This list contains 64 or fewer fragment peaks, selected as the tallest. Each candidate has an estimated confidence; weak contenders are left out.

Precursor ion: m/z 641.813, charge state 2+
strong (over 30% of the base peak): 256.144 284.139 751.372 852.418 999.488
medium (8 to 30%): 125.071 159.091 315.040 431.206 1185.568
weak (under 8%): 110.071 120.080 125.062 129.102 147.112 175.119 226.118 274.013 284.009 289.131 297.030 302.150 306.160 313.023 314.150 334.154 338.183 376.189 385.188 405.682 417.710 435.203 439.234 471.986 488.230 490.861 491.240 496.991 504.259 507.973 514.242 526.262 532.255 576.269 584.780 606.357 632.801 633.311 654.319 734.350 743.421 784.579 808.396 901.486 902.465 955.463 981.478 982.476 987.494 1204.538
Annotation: 999.488: y8; 284.139: b2; 751.372: y6; 256.144: a2; 852.418: y7; 1185.568: y9; 431.206: b3; 159.091: imm. W; 982.476: y8-18 13C; 532.255: b4; 981.478: y8-18; 376.189: y6(2+); 526.262: y4; 734.350: y6-17; 306.160: internal WF-28; 175.119: y1; 654.319: y5; 334.154: internal WF; 120.080: imm. F; 435.203: internal WFT; 514.242: b4-18; 226.118: internal PQ; 504.259: a4; 439.234: y3; 491.240: y8-18(2+); 338.183: y2; 417.710: y7-18(2+)
Possible sequences:
- PWFTPQSTYR [99%]
Elemental formula: C61H83N15O16
Share of listed intensity explained: 81%
Bonds covered: 9 of 9
Protein: Leucine-rich repeat neuronal protein 1 (LRRN1, Q6UXK5)
Residues: 42-51
Order taken from the database: none

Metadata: The origin of the sample is Homo sapiens. The protease used was trypsin. Fragmentation was done with HCD.